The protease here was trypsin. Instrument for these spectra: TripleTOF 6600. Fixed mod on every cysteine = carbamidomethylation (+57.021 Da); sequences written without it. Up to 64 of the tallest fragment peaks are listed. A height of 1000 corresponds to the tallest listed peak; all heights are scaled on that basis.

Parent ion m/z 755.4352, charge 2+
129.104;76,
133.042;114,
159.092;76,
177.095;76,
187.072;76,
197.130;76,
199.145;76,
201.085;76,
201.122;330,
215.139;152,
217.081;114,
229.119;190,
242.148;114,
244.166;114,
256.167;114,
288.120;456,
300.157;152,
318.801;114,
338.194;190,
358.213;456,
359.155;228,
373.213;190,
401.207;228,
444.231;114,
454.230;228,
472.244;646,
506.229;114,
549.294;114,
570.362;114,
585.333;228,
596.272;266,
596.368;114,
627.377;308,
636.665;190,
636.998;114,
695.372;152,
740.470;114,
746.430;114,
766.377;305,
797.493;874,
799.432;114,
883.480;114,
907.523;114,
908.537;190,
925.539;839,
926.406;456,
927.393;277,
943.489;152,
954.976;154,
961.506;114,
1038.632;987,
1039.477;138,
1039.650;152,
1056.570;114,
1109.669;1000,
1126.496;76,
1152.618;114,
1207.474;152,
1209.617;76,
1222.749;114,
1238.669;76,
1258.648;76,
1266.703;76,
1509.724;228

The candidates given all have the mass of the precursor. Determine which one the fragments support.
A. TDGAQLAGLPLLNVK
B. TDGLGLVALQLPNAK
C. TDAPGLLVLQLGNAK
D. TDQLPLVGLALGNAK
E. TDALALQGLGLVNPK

E = TDALALQGLGLVNPK. The b and y ions that match come to 1 for A, 1 for B, 3 for C, 1 for D and 17 for E.

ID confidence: near certain, 99%
Labelled peaks: 129.104 is y1-H2O, 187.072 is int(DA), 217.081 is b2, 244.166 is y2, 256.167 is int(ALA), 288.120 is b3, 300.157 is int(DAL), 358.213 is y3, 401.207 is b4, 454.230 is b5-H2O, 472.244 is b5, 570.362 is y5, 585.333 is b6, 627.377 is y6, 695.372 is b7-H2O, 740.470 is y7, 746.430 is parent-H2O++, 797.493 is y8, 883.480 is b9, 908.537 is y9-NH3, 925.539 is y9, 1038.632 is y10, 1109.669 is y11, 1222.749 is y12, 1266.703 is b13